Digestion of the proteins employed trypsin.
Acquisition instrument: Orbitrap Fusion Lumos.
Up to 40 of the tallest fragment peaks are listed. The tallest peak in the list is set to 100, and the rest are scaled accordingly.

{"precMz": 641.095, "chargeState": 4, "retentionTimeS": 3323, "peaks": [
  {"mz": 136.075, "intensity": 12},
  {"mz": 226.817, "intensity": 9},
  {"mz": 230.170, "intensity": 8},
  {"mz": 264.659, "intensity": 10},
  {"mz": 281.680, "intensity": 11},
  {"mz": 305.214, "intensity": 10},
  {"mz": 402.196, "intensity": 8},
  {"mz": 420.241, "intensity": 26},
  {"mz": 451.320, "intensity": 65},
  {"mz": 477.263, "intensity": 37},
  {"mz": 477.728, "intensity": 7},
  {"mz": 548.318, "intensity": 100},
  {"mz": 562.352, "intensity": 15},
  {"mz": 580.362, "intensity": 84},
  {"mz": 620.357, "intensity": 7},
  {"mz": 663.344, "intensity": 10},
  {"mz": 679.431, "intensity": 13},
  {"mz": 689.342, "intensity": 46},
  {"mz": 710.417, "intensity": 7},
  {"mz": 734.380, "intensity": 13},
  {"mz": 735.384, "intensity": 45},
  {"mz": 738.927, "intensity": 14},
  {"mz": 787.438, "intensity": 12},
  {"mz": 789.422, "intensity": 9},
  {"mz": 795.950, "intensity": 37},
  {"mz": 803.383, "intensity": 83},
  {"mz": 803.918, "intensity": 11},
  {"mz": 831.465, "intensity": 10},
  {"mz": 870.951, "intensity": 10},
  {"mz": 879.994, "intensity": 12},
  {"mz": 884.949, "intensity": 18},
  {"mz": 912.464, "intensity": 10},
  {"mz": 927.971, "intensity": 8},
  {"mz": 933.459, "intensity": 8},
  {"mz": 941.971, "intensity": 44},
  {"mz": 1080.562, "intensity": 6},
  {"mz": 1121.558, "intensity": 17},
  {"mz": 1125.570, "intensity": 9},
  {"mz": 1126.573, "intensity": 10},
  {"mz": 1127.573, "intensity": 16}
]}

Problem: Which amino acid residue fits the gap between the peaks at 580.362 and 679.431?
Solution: Difference 99.069, in line with valine (V) (residue mass 99.068).

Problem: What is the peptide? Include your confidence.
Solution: (+304.21)-DGPDNPANGPRPLYNVEK(+304.21)
Est. probability: 0.99

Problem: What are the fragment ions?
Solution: 136.075 [Y immonium], 281.680 [y2-H2O++], 305.214 [tag ion], 420.241 [b1+], 451.320 [y1+], 477.263 [b2+], 562.352 [y2-H2O+], 580.362 [y2+], 679.431 [y3+], 689.342 [b4+], 710.417 [y9++], 738.927 [y10++], 787.438 [y11-NH3++], 795.950 [y11++], 803.383 [b5+], 831.465 [y12++], 879.994 [y13++], 884.949 [b14++], 933.459 [b15-NH3++], 941.971 [b15++]

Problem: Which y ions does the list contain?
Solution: y1, y2, y3, y9, y10, y11, y12 and y13.

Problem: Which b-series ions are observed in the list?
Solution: b1, b2, b4, b5, b14 and b15.